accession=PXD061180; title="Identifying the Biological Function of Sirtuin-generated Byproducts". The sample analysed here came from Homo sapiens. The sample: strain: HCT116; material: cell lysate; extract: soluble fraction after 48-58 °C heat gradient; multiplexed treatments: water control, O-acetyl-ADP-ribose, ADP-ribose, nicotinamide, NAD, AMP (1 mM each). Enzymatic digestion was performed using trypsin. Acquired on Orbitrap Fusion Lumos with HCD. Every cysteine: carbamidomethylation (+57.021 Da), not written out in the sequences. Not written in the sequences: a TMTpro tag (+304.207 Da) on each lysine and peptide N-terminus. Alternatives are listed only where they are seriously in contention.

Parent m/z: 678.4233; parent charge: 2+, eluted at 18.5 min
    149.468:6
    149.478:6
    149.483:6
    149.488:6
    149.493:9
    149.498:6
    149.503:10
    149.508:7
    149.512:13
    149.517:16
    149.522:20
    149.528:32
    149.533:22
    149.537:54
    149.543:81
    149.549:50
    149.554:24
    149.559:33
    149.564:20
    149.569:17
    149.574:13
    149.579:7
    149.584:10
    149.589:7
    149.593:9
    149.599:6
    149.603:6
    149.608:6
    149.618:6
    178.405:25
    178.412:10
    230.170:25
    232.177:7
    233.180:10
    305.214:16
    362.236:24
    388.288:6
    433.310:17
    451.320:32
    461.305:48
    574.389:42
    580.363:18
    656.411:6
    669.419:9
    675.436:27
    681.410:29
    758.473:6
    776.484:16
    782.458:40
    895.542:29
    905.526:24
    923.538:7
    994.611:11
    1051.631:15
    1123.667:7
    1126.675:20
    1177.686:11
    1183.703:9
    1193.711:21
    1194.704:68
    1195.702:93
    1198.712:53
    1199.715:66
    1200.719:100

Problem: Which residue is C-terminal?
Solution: Lysine, i.e. K.

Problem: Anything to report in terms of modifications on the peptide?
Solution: No, none.

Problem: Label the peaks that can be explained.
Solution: y1+ at 451.320; y2+ at 580.363; y3+ at 681.410; y4+ at 782.458; y5+ at 895.542; y6+ at 994.611; b1+ at 362.236; b2+ at 461.305; b3+ at 574.389; b4+ at 675.436; b5+ at 776.484; b6+ at 905.526; b5-H2O+ at 758.473; a2+ at 433.310; p-H2O++ at 669.419; cleaved tag at 305.214

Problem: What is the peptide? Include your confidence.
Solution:
* GVLTTEK | 99%

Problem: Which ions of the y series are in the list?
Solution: y1, y2, y3, y4, y5 and y6.

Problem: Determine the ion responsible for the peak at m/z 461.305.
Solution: That's b2+ at m/z 461.305, in other words the first 2 residues (GV), charge 1+.

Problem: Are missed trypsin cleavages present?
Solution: Zero missed sites.